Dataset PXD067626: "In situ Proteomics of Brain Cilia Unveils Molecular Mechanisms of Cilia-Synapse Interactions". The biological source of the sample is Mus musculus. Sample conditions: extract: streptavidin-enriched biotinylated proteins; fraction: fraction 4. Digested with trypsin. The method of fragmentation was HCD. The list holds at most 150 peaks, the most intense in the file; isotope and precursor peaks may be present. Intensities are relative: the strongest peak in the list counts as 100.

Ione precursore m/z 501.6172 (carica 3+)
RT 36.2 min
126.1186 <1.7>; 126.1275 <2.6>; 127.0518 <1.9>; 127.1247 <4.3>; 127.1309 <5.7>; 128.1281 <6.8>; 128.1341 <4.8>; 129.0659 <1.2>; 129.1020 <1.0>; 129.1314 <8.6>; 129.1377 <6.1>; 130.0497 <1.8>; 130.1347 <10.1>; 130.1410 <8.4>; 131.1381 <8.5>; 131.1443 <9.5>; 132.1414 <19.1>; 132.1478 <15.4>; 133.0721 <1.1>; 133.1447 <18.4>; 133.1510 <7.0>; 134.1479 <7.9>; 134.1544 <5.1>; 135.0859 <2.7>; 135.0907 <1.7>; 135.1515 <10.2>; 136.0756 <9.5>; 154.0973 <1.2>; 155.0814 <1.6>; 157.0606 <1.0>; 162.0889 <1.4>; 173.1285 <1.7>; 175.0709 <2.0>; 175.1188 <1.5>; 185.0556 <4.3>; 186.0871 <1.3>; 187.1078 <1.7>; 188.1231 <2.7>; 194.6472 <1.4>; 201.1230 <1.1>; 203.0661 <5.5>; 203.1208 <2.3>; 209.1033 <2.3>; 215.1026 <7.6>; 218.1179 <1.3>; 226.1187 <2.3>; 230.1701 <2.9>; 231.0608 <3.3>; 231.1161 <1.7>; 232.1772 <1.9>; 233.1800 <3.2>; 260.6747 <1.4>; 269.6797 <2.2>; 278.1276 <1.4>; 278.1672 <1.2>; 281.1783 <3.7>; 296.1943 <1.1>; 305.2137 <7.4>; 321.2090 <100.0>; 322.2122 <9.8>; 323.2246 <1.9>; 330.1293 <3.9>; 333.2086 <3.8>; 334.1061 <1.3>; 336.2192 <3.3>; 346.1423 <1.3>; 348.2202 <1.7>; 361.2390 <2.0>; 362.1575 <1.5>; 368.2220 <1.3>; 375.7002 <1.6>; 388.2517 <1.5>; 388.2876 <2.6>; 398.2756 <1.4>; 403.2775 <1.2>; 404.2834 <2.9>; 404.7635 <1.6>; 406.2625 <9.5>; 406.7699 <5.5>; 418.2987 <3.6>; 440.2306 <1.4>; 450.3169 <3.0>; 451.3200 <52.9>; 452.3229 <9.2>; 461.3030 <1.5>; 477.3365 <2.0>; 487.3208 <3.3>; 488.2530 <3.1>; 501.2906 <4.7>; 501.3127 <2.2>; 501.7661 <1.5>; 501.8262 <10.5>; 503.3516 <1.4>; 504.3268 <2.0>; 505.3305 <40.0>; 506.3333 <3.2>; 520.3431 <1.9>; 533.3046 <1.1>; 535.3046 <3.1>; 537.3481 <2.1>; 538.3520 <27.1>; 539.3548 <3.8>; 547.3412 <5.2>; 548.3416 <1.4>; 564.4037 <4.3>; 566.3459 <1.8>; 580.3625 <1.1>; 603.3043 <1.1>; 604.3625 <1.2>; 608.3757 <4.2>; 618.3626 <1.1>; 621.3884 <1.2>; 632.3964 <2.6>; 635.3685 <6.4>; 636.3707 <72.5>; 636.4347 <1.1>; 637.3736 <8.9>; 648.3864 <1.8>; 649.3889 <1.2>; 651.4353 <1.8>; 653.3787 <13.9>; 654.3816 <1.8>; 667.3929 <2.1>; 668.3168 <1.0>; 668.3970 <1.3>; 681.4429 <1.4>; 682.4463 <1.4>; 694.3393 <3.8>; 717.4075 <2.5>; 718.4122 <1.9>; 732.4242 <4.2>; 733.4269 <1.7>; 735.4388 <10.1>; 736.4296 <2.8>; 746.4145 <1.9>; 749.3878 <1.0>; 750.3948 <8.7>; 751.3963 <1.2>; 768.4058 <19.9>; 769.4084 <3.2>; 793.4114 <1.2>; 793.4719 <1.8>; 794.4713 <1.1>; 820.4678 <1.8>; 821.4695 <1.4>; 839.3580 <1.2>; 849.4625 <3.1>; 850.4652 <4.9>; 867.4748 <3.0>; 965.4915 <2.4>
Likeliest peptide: (+304.21)-TVMVDDSK(+304.21), probability 99%
Modifications: a TMTpro tag on the N-terminus and a TMTpro tag on K8
Chemical formula: C52[13C]14H113N11[15N]4O21S
Precursor mass error: -0.6 ppm
Share of listed intensity explained: 63%
Cleavages seen: 7 of 7
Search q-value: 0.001
What each peak is:
y1	451.32
y2	538.35
y2^2+	269.68
y3	653.38
y4	768.41
y5	867.47
b1	406.26
b2	505.33
b3	636.37
b4	735.44
b5	850.47
b6	965.49
y2-18	520.34
y2-18^2+	260.67
y3-18	635.37
y4-18	750.39
y4-18^2+	375.70
y5-18	849.46
b2-18	487.32
b3-18	618.36
a2	477.34
a3	608.38
internal DS-28	175.07
internal DS-18	185.06
internal VD-28	187.11
internal DS	203.07
internal VM-28	203.12
internal VD	215.10
internal DD	231.06
internal VM	231.12
internal VDD	330.13
internal MVD	346.14
intact tag	305.21
reporter ion	126.12
reporter ion	126.13
reporter ion	127.12
reporter ion	127.13
reporter ion	128.13
reporter ion	128.13
reporter ion	129.13
reporter ion	129.14
reporter ion	130.13
reporter ion	130.14
reporter ion	131.14
reporter ion	131.14
reporter ion	132.14
reporter ion	132.15
reporter ion	133.14
reporter ion	133.15
reporter ion	134.15
reporter ion	134.15
reporter ion	135.15
y1 13C	452.32
b2 13C	506.33
y2 13C	539.35
b3 13C	637.37
y3 13C	654.38
y4-18 13C	751.40
y4 13C	769.41